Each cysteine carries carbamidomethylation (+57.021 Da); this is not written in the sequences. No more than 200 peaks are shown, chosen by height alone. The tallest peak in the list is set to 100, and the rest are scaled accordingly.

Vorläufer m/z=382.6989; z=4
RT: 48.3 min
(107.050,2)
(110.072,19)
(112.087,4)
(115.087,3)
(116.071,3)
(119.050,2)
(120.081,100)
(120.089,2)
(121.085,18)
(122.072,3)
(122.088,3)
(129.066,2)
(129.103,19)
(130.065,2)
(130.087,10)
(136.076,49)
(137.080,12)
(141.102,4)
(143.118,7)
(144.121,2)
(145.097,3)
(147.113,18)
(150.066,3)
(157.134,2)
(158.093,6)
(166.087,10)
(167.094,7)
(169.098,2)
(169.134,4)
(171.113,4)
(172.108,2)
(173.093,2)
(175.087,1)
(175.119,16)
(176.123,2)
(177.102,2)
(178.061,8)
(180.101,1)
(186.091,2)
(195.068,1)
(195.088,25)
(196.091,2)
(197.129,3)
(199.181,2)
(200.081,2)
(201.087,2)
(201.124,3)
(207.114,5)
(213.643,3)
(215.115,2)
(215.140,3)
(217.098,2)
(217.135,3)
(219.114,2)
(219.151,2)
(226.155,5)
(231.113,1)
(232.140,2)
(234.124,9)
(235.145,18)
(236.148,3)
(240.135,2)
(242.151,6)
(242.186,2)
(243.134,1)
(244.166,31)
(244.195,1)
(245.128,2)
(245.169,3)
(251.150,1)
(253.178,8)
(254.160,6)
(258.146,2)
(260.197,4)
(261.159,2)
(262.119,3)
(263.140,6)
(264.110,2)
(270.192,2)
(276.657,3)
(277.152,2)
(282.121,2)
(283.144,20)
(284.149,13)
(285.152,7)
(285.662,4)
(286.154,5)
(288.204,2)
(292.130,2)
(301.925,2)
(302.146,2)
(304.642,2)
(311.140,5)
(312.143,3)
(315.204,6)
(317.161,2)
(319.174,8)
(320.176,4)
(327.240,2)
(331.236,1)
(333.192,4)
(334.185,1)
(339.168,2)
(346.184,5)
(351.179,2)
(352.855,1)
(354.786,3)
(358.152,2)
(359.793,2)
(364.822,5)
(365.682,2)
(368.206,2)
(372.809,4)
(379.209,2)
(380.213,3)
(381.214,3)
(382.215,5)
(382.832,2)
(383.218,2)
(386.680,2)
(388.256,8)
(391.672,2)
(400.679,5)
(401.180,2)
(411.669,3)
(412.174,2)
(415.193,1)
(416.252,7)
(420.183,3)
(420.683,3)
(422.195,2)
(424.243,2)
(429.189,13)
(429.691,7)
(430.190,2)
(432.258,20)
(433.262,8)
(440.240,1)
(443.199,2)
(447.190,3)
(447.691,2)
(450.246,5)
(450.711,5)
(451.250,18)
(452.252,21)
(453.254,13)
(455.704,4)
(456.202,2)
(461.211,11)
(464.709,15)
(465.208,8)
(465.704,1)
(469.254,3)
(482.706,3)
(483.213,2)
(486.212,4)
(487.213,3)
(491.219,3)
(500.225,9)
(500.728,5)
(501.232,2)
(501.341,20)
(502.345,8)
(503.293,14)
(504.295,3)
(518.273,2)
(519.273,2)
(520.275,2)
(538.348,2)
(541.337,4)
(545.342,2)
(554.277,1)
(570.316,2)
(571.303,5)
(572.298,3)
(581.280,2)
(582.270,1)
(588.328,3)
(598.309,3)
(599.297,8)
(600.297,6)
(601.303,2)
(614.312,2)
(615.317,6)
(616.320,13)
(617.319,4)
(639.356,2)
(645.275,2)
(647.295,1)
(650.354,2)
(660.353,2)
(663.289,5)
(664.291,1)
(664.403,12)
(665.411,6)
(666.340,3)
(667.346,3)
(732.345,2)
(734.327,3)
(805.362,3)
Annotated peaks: 120.081 is imm F, 244.166 is y2, 195.088 is b2, 129.103 is y1-H2O, 110.072 is imm H, 121.085 is imm F M+1, 147.113 is y1, 464.709 is b9++, 429.189 is b4, 130.087 is y1-NH3, 500.225 is b10++, 465.208 is b9++ M+1, 167.094 is a2, 416.252 is y4, 315.204 is y3, 615.317 is y12-NH3++, 400.679 is b7++, 226.155 is y2-H2O, 500.728 is b10++ M+1, 663.289 is b6, 455.704 is b9-H2O++, 420.183 is b8-H2O++, 491.219 is b10-H2O++, 667.346 is y13++, 245.169 is y2 M+1, 122.088 is imm F M+2, 420.683 is b8-H2O++ M+1, 501.232 is b10++ M+2, 282.121 is b3, 391.672 is b7-H2O++, 196.091 is b2 M+1, 430.190 is b4 M+1, 645.275 is b6-H2O, 401.180 is b7++ M+1, 424.243 is y9-H2O++, 264.110 is b3-H2O, 456.202 is b9-H2O++ M+1, 664.291 is b6 M+1
Candidate peptides:
- GHSFSFHGAALTAPK - confident, 99%
PTMs: none
Chemical formula: C70H102N20O19
Explained intensity: 34%
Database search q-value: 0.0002
Taxon: Homo sapiens
Neutral mass: 1526.766 Da
Order not fixed by the main ion series: G1-H2, S5-F6, G8-A9

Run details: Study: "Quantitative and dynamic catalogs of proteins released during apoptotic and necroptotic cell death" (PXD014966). Taxonomy: Homo sapiens. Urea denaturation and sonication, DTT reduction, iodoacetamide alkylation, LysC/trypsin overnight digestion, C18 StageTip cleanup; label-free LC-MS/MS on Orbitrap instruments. Sample details: time: 7 h; method: label-free. Enzyme used for proteolysis: trypsin. Fragmentation used: HCD.